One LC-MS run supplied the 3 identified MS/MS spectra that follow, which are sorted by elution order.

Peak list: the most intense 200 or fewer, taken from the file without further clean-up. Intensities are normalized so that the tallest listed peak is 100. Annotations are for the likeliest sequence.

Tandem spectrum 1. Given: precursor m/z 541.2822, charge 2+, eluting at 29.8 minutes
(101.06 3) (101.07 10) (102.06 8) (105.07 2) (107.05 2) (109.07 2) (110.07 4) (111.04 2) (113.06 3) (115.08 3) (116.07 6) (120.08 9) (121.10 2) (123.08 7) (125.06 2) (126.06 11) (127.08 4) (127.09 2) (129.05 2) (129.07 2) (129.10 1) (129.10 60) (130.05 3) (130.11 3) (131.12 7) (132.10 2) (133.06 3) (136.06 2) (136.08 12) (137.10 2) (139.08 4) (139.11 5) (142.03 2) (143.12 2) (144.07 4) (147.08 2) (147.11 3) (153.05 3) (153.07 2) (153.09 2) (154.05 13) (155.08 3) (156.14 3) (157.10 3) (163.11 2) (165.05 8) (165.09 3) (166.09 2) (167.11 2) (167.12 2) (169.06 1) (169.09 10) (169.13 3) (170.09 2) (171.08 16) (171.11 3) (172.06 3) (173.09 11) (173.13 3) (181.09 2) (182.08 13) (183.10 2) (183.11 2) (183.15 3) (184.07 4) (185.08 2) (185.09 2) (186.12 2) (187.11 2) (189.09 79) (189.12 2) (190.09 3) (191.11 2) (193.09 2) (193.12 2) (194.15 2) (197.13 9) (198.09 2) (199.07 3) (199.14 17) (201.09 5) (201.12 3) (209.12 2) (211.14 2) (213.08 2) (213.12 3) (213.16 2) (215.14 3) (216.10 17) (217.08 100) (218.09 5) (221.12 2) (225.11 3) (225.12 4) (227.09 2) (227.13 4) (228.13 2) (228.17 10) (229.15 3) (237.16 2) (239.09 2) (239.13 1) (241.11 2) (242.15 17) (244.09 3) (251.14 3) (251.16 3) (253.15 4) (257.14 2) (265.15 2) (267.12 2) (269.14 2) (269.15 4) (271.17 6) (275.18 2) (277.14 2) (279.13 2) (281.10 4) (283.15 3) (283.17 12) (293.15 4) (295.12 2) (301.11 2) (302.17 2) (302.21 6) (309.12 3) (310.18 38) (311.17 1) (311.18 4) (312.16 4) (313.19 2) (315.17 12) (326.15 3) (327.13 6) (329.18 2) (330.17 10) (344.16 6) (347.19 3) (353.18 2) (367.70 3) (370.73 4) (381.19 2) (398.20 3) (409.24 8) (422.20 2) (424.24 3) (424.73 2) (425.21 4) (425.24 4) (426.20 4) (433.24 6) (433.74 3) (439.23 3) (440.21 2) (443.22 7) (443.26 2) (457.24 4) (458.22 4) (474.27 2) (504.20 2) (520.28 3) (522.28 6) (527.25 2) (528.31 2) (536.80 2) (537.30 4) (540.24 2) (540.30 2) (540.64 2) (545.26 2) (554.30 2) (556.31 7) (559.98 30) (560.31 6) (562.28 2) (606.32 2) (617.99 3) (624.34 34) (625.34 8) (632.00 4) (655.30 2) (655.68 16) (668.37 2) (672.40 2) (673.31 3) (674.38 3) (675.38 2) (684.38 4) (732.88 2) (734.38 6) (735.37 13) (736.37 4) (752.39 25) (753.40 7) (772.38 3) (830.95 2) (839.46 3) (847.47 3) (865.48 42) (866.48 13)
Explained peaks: 182.08 (y1) | 310.18 (y2) | 409.24 (y3) | 537.30 (y4) | 624.34 (y5) | 752.39 (y6) | 865.48 (y7) | 433.24 (y7^2) | 217.08 (b2) | 330.17 (b3) | 458.22 (b4) | 545.26 (b5) | 673.31 (b6) | 772.38 (b7) | 293.15 (y2-NH3) | 520.28 (y4-NH3) | 606.32 (y5-H2O) | 734.38 (y6-H2O) | 735.37 (y6-NH3) | 367.70 (y6-H2O^2) | 847.47 (y7-H2O) | 424.24 (y7-H2O^2) | 424.73 (y7-NH3^2) | 199.07 (b2-H2O) | 312.16 (b3-H2O) | 440.21 (b4-H2O) | 527.25 (b5-H2O) | 655.30 (b6-H2O) | 189.09 (a2) | 302.17 (a3) | 198.09 (int QS-H2O) | 216.10 (int QS) | 228.13 (int QV) | 228.17 (int VK) | 242.15 (int LQ) | 311.17 (int LQS-H2O) | 315.17 (int SQV) | 326.15 (int QSQ-H2O) | 329.18 (int LQS) | 344.16 (int QSQ) | 443.22 (int QSQV) | 443.26 (int SQVK) | 457.24 (int LQSQ) | 101.07 (imm(Q)) | 102.06 (imm(E)) | 136.08 (imm(Y)) | 190.09 (a2+i) | 218.09 (b2+i) | 311.18 (y2+i) | 433.74 (y7^2+i) | 625.34 (y5+i) | 736.37 (y6-NH3+i) | 753.40 (y6+i) | 866.48 (y7+i)
Interpretation: SELQSQVKY [0.99]
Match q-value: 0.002
Stretches of unproven order: S1-E2

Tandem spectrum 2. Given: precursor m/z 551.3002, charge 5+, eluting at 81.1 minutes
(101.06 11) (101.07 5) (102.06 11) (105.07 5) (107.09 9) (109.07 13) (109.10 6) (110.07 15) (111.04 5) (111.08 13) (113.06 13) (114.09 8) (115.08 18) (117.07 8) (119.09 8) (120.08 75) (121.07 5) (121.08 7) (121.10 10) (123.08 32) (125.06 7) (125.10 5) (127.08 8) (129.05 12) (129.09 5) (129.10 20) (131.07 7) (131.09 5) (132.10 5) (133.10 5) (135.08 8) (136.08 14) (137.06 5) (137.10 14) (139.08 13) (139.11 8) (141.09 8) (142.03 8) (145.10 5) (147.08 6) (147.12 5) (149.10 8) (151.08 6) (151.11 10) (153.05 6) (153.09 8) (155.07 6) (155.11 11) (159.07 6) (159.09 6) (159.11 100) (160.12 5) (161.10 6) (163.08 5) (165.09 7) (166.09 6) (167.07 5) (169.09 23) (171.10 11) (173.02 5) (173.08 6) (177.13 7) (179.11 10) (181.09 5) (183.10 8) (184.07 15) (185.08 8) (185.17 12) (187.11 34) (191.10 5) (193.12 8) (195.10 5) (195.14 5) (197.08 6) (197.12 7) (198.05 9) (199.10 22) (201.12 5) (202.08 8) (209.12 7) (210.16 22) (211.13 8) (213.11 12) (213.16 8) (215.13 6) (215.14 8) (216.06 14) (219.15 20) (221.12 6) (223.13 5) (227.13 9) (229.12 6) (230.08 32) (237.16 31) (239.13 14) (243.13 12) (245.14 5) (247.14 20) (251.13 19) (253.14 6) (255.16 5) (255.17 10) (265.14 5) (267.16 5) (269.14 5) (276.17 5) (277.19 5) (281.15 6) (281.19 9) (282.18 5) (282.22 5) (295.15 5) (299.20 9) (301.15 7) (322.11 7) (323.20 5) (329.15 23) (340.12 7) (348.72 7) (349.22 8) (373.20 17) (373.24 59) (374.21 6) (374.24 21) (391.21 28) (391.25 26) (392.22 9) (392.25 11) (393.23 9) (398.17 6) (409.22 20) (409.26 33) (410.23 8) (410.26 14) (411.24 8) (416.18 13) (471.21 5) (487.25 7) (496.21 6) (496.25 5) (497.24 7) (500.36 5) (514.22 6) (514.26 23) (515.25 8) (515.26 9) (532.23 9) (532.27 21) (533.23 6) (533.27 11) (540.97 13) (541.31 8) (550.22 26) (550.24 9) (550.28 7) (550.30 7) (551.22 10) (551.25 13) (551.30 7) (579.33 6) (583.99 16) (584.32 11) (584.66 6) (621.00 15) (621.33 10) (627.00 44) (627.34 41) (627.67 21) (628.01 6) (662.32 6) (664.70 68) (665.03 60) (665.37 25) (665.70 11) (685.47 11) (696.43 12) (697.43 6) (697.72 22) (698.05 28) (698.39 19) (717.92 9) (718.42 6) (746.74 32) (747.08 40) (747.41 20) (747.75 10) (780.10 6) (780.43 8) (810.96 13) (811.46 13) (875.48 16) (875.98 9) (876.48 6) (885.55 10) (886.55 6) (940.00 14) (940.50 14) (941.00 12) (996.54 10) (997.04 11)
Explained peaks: 132.10 (y1) | 500.36 (y4) | 685.47 (y6) | 885.55 (y8) | 717.92 (y13^2) | 810.96 (y14^2) | 540.97 (y14^3) | 875.48 (y15^2) | 583.99 (y15^3) | 940.00 (y16^2) | 627.00 (y16^3) | 996.54 (y17^2) | 664.70 (y17^3) | 697.72 (y18^3) | 746.74 (y19^3) | 187.11 (b2) | 301.15 (b3) | 416.18 (b4) | 515.25 (b5) | 662.32 (b6) | 114.09 (y1-H2O) | 398.17 (b4-H2O) | 497.24 (b5-H2O) | 159.11 (a2) | 487.25 (a5) | 551.30 (p^5) | 329.15 (int VND) | 101.07 (imm(Q)) | 102.06 (imm(E)) | 110.07 (imm(H)) | 120.08 (imm(F)) | 159.09 (imm(W)) | 121.08 (imm(F)+i) | 160.12 (a2+i) | 541.31 (y14^3+i) | 584.32 (y15^3+i) | 584.66 (y15^3+2i) | 627.34 (y16^3+i) | 627.67 (y16^3+2i) | 628.01 (y16^3+3i) | 665.03 (y17^3+i) | 665.37 (y17^3+2i) | 665.70 (y17^3+3i) | 698.05 (y18^3+i) | 698.39 (y18^3+2i) | 718.42 (y13^2+i) | 747.08 (y19^3+i) | 747.41 (y19^3+2i) | 747.75 (y19^3+3i) | 811.46 (y14^2+i) | 875.98 (y15^2+i) | 876.48 (y15^2+2i) | 886.55 (y8+i) | 940.50 (y16^2+i) | 941.00 (y16^2+2i) | 997.04 (y17^2+i)
Interpretation: SVNDVFVIEEWGRAHQAEGKVRLL [0.99]
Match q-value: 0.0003
Stretches of unproven order: S1-V2, G12-Q16, A17-E18, G19-K20, V21-L23

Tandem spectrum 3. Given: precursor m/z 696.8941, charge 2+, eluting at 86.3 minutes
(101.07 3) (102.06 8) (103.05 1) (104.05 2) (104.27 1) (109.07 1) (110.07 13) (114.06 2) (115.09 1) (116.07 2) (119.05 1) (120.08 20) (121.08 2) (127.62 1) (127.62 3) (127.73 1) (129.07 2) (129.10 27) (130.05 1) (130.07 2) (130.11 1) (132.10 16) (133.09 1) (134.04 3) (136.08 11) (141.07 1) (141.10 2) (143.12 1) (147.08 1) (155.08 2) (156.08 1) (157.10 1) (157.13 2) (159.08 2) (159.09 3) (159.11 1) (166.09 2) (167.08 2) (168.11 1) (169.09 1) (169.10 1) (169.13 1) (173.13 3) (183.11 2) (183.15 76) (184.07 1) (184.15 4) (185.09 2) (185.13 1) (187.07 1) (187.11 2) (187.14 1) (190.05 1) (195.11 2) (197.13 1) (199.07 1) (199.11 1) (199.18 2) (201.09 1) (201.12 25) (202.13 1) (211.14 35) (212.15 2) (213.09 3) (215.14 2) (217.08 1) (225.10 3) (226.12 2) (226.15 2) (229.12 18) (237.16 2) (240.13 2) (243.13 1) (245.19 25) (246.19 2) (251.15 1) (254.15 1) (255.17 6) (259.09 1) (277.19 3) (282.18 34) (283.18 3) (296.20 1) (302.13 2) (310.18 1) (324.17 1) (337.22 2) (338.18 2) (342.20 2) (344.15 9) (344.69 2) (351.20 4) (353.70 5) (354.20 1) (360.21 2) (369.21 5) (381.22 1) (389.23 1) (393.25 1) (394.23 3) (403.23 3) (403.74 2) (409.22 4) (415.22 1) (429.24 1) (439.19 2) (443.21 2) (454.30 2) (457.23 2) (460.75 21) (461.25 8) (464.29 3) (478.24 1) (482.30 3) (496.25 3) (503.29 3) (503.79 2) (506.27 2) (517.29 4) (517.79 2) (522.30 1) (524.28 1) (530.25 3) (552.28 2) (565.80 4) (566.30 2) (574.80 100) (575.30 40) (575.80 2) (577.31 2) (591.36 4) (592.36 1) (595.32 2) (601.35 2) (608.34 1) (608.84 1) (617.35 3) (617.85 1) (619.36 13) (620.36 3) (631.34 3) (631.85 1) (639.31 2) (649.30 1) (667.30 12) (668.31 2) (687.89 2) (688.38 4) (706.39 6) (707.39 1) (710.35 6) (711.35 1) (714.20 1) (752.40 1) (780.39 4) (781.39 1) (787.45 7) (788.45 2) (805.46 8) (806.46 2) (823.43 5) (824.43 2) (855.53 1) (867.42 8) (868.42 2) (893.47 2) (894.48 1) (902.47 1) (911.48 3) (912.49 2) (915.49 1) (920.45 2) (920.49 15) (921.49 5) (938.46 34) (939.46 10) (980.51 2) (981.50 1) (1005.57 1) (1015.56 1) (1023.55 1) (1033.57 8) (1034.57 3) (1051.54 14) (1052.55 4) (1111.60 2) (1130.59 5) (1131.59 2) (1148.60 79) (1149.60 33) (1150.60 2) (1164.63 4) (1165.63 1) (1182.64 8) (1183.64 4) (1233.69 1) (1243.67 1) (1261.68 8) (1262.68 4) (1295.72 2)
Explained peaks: 132.10 (y1) | 245.19 (y2) | 360.21 (y3) | 911.48 (y8) | 1111.60 (y10) | 1182.64 (y11) | 1295.72 (y12) | 211.14 (b2) | 282.18 (b3) | 369.21 (b4) | 482.30 (b5) | 619.36 (b6) | 310.18 (b6^2) | 706.39 (b7) | 353.70 (b7^2) | 805.46 (b8) | 403.23 (b8^2) | 920.49 (b9) | 460.75 (b9^2) | 1033.57 (b10) | 517.29 (b10^2) | 1148.60 (b11) | 574.80 (b11^2) | 1261.68 (b12) | 631.34 (b12^2) | 342.20 (y3-H2O) | 893.47 (y8-H2O) | 1164.63 (y11-H2O) | 351.20 (b4-H2O) | 464.29 (b5-H2O) | 601.35 (b6-H2O) | 344.69 (b7-H2O^2) | 787.45 (b8-H2O) | 394.23 (b8-H2O^2) | 902.47 (b9-H2O) | 1015.56 (b10-H2O) | 1130.59 (b11-H2O) | 565.80 (b11-H2O^2) | 1243.67 (b12-H2O) | 183.15 (a2) | 454.30 (a5) | 591.36 (a6) | 1005.57 (a10) | 1233.69 (a12) | 687.89 (p-H2O^2) | 688.38 (p-NH3^2) | 141.07 (int AS-H2O) | 157.13 (int IA-CO) | 159.08 (int AS) | 159.11 (int SV-CO) | 169.10 (int SV-H2O) | 173.13 (int SI-CO) | 183.11 (int SI-H2O) | 185.13 (int IA) | 187.11 (int SV) | 201.12 (int SI) | 225.10 (int HS) | 229.12 (int DL) | 251.15 (int IH) | 302.13 (int SVD) | 324.17 (int HSV) | 338.18 (int SIH) | 344.15 (int DLD) | 409.22 (int ASIH) | 415.22 (int SVDL) | 439.19 (int HSVD) | 443.21 (int VDLD) | 457.23 (int DLDL) | 110.07 (imm(H)) | 184.15 (a2+i) | 202.13 (int SI+i) | 212.15 (b2+i) | 246.19 (y2+i) | 283.18 (b3+i) | 354.20 (b7^2+i) | 403.74 (b8^2+i) | 461.25 (b9^2+i) | 517.79 (b10^2+i) | 566.30 (b11-H2O^2+i) | 575.30 (b11^2+i) | 575.80 (b11^2+2i) | 592.36 (a6+i) | 620.36 (b6+i) | 631.85 (b12^2+i) | 707.39 (b7+i) | 788.45 (b8-H2O+i) | 806.46 (b8+i) | 894.48 (y8-H2O+i) | 912.49 (y8+i) | 921.49 (b9+i) | 1034.57 (b10+i) | 1131.59 (b11-H2O+i) | 1149.60 (b11+i) | 1150.60 (b11+2i) | 1165.63 (y11-H2O+i) | 1183.64 (y11+i) | 1262.68 (b12+i)
Interpretation: PIASIHSVDLDLL [0.99]
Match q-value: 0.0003
Stretches of unproven order: none

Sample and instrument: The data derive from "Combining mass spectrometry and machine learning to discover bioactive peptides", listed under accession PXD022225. organism=Mus musculus. Sample details: material: brain; strain: C57BL/KS; genotype: Lepr db/+; health: lean control; time: age 15 weeks. The peptides under study were measured in the absence of a protease digestion step. Peptide fragmentation: HCD.